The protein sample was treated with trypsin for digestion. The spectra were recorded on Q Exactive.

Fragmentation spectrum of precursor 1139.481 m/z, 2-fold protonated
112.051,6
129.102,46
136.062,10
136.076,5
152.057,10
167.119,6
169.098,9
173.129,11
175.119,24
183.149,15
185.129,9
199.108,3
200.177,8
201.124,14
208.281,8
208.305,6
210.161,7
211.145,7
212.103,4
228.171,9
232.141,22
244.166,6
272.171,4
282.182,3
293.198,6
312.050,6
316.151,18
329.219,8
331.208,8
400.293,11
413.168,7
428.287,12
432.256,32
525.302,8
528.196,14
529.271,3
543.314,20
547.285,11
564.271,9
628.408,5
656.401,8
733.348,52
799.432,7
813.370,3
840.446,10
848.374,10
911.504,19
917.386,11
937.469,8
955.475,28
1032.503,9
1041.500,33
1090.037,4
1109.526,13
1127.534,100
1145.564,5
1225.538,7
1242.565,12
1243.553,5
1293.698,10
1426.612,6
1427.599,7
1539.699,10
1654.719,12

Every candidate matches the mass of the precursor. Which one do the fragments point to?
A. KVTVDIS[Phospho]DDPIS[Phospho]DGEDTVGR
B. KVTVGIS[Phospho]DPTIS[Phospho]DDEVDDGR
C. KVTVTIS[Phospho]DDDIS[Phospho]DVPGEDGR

A: KVTVDIS[Phospho]DDPIS[Phospho]DGEDTVGR. b and y ions with a match: 12 for A, 5 for B and 5 for C.

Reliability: 0.99
Labelled peaks: 173.129 = VT-CO internal, 175.119 = y1, 200.177 = a2, 201.124 = VT internal, 210.161 = b2-H2O, 211.145 = b2-NH3, 228.171 = b2, 232.141 = y2, 316.151 = TVD internal, 329.219 = b3, 331.208 = y3, 400.293 = a4, 428.287 = b4, 432.256 = y4, 525.302 = b5-H2O, 529.271 = y5-H2O, 543.314 = b5, 547.285 = y5, 564.271 = y11-H3PO4^2, 628.408 = a6, 656.401 = b6, 733.348 = y7, 840.446 = b8-H3PO4, 848.374 = y8, 955.475 = b9-H3PO4, 1127.534 = y11-H3PO4, 1242.565 = y12-H3PO4